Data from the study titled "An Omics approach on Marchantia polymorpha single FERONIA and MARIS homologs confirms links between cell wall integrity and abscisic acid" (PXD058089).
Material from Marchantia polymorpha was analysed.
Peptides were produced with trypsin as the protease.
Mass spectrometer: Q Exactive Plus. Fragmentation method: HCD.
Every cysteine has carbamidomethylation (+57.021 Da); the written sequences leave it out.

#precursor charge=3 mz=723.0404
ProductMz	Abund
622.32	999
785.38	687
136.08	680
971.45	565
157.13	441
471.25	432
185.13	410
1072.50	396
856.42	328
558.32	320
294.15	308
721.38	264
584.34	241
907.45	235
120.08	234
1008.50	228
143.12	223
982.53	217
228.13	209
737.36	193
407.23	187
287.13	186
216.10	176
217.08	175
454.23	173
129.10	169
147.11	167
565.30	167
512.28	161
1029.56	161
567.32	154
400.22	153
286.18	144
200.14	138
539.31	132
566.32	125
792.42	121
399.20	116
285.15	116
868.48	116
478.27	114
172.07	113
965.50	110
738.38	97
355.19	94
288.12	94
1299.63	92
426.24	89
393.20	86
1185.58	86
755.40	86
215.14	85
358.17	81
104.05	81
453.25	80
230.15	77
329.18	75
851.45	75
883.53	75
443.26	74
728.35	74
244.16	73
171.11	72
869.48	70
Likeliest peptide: ALTNAIGNLNLTDAYGSALM[+15.9949]K (prob. 0.99)
Modified residues: oxidation on M20
Molecular formula: C93H155N25O32S
Theoretical neutral mass: 2166.0991 Da
Mass error: +0.1 ppm
Protein: Alpha-1,4 glucan phosphorylase (AXG93_1335s1250, A0A176W7D3)
Observed mass: 2166.099 Da
Explained peaks: imm. M = 104.05, y1-H2O = 129.10, imm. Y = 136.08, int IG-CO = 143.12, y1 = 147.11, a2 = 157.13, int IG = 171.11, int GN = 172.07, b2 = 185.13, int NL-CO = 200.14, int LT = 215.14, int TN = 216.10, int TD = 217.08, int NL = 228.13, y2-CH4SO = 230.15, int IGN = 285.15, b3 = 286.18, int TNA = 287.13, y2 = 294.15, int LTN = 329.18, y7++ = 393.20, int GNLN = 399.20, b4 = 400.22, y3 = 407.23, a5 = 443.26, b5-H2O = 453.25, b5-NH3 = 454.23, b5 = 471.25, y6-CH4SO = 558.32, y5 = 565.30, b6-H2O = 566.32, b6-NH3 = 567.32, b6 = 584.34, y6 = 622.32, y7-CH4SO = 721.38, b8-NH3 = 738.38, b8 = 755.40, y7 = 785.38, y8-CH4SO = 792.42, y8 = 856.42, b9 = 868.48, y9-CH4SO = 907.45, b10-NH3 = 965.50, y9 = 971.45, b10 = 982.53, y10-CH4SO = 1008.50, y10 = 1072.50, y11 = 1185.58, y12 = 1299.63